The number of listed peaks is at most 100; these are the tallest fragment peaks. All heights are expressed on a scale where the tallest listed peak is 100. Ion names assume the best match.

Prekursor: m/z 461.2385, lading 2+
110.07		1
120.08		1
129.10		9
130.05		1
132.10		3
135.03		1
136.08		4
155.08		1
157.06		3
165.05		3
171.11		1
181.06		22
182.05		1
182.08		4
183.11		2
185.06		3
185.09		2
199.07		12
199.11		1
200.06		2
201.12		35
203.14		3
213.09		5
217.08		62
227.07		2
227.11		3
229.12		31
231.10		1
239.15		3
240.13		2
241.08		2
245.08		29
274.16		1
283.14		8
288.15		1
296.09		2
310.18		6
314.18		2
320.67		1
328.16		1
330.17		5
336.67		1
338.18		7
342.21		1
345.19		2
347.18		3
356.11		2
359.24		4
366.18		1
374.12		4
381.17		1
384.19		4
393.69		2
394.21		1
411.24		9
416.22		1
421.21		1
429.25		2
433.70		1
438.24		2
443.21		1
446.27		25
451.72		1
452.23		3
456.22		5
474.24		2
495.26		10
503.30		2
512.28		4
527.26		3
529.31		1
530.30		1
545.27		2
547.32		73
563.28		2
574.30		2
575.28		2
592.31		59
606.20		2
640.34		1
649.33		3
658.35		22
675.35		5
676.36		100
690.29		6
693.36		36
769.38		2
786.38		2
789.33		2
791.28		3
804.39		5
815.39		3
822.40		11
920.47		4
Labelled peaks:
ion	m/z
y1 +Y	182.08
y2 +K	310.18
y3 +Q	438.24
y4 +G	495.26
y5 +P	592.31
y6 +T	693.36
y6²⁺	347.18
y7 +E	822.40
b2 +VE	229.12
b3 +T	330.17
y3-NH3	421.21
y5-NH3	575.28
y5-NH3²⁺	288.15
y6-H2O	675.35
y6-H2O²⁺	338.18
y7-H2O	804.39
a2	201.12
precursor-H2O²⁺	452.23
int(PGQ)	283.14
int(GQK)	314.18
int(TPGQ)	384.19
int(PGQK)	411.24
immonium Y	136.08
Top candidate: VETPGQKY
Assignment confidence: 0.99
Calculated mass: 920.4603 Da; Precursor mass error: +2.3 ppm; Matched intensity: 34%; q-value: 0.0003; Protein's organism: Homo sapiens; Neutral mass: 920.462 Da

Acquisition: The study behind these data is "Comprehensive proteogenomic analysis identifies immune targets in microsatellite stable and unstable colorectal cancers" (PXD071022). Sample organism: Homo sapiens. Sample conditions: material: primary tumor tissue (large intestine); clinical group: colorectal adenocarcinoma; extract: HLA class I peptides (W6/32 immunoprecipitation). A protease was not used on the sample before the peptides were measured. Recorded on Orbitrap Ascend.